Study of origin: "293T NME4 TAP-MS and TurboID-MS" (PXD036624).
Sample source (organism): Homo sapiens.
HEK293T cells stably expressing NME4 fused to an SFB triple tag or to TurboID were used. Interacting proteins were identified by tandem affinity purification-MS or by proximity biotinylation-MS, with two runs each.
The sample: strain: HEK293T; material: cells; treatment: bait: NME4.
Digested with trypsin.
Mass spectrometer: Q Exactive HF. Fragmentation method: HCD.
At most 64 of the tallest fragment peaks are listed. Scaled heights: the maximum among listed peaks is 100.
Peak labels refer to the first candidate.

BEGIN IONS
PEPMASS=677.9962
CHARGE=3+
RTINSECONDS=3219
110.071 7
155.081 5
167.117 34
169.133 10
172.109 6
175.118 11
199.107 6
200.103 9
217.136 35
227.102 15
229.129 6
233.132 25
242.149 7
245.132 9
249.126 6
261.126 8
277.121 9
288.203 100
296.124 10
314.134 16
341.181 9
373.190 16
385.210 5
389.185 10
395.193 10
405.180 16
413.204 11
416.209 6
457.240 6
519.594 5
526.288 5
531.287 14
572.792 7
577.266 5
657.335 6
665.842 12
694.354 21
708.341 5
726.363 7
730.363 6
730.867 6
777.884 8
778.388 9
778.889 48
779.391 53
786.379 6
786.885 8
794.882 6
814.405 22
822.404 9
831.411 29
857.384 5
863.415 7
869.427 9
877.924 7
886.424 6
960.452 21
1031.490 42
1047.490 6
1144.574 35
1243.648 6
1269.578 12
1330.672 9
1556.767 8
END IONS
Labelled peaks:
288.203: y2
779.391: y13^2+ isotope
778.889: y13^2+
1031.490: y8
1144.574: y9
831.411: y6
814.405: y14^2+
694.354: y5
960.452: y7
314.134: int(PES)
405.180: b3
227.102: int(PE)
531.287: y4
665.842: y11^2+
413.204: int(PESV)
175.118: y1
296.124: int(PES-H2O)
200.103: int(QA)
277.121: b2
1330.672: y11
869.427: y15-H2O^2+
1556.767: y13
242.149: int(LQ)
110.071: imm. H
572.792: y9^2+
1243.648: y10
172.109: int(QA-CO)
730.867: y12^2+ isotope
199.107: int(PE-CO)
416.209: y6^2+
730.363: y12^2+
249.126: a2
526.288: int(PESVL)
Putative peptide: M[Dioxidation]LQAPESVLAEHYQDLR (85%)
Modifications: dioxidation on M1
Molecular formula: C87H138N24O30S
Precursor mass error: -3.1 ppm
Bonds covered: 14 of 16
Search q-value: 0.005
Protein: Nucleoside diphosphate kinase, mitochondrial (NME4, O00746)
Organism: Homo sapiens
Order not fixed by the main ion series: M1-L2, Q14-D15